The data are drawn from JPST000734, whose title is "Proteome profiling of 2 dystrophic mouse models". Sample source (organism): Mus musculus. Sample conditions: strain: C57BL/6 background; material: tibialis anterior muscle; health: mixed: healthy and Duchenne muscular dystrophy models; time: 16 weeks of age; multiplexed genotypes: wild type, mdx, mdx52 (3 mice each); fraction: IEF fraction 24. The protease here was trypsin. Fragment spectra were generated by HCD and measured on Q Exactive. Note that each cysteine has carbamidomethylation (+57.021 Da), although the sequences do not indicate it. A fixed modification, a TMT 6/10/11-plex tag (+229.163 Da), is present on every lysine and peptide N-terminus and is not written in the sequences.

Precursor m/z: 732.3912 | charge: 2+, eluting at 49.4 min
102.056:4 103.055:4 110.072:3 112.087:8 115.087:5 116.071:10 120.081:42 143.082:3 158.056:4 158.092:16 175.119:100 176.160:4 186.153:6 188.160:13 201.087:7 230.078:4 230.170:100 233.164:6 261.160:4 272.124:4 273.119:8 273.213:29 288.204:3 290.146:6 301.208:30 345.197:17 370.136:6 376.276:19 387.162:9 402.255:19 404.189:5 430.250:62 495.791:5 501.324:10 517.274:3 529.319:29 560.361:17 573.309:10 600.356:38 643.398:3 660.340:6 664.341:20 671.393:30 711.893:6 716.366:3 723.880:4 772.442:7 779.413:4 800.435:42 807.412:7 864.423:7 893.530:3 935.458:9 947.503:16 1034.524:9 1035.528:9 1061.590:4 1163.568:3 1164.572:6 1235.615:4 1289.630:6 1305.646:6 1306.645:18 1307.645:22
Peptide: AEVAAEFLNDR
Confidence: 0.99
Other candidates: none
Mods: only the fixed ones
Chemical formula: C61[13C]4H103N16[15N]O21
Error: +4.1 ppm
Matched intensity: 77%
Protein's organism: Mus musculus
Precursor neutral mass: 1462.768 Da
Marked peaks:
- 175.119: y1
- 230.170: whole tag
- 430.250: b2
- 120.081: F immonium
- 800.435: b6
- 600.356: b4
- 301.208: b1
- 671.393: b5
- 529.319: b3
- 273.213: a1
- 664.341: y5
- 402.255: a2
- 158.092: y1-NH3
- 947.503: b7
- 501.324: a3
- 387.162: y3-NH3
- 935.458: y8
- 1035.528: y9 M+1
- 1034.524: y9
- 273.119: y2-NH3
- 112.087: R-NH3 immonium
- 864.423: y7
- 201.087: int. AE
- 772.442: a6
- 290.146: y2
- 233.164: int. FL-CO
- 115.087: int. AA-CO
- 404.189: y3
- 261.160: int. FL
- 272.124: int. AAE
- 230.078: int. ND
- 102.056: E immonium
- 723.880: p-NH3²⁺
- 643.398: a5
- 1163.568: y10
- 143.082: int. AA
- 517.274: y4